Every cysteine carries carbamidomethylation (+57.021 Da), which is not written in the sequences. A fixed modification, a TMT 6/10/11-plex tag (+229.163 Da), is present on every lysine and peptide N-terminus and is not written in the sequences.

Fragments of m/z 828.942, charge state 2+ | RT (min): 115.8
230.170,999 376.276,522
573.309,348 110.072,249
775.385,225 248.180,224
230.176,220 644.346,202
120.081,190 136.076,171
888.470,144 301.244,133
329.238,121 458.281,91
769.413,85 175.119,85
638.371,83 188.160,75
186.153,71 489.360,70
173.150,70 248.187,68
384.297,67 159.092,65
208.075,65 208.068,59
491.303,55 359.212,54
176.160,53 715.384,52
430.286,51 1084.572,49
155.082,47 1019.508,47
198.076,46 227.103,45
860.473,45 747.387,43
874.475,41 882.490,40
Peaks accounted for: imm F at 120.081 | intact tag at 230.170 | a1 at 301.244 | b1 at 329.238 | y1 at 376.276 | a2 at 430.286 | b2 at 458.281 | y2 at 491.303 | b3 at 573.309 | y3 at 638.371 | b4 at 644.346 | a5 at 747.387 | y4 at 769.413 | b5 at 775.385 | a6 at 860.473 | y5 at 882.490 | b6 at 888.470 | b7 at 1019.508 | y7 at 1084.572
Peptide candidates:
1) VEDAMLMFDK [high, 99%]
Chemical formula: C68[13C]8H123N13[15N]2O21S2
From protein: RNA-binding protein Musashi homolog 2 (MSI2, Q96DH6)
Protein positions: 136-145
Organism: Homo sapiens
Precursor neutral mass: 1655.869 Da
Order not shown by the fragments: none

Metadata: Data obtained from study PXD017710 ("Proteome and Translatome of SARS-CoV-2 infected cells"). Source species: Homo sapiens. The proteins were cleaved with trypsin. The spectra come from Q Exactive HF, and fragmentation was by HCD.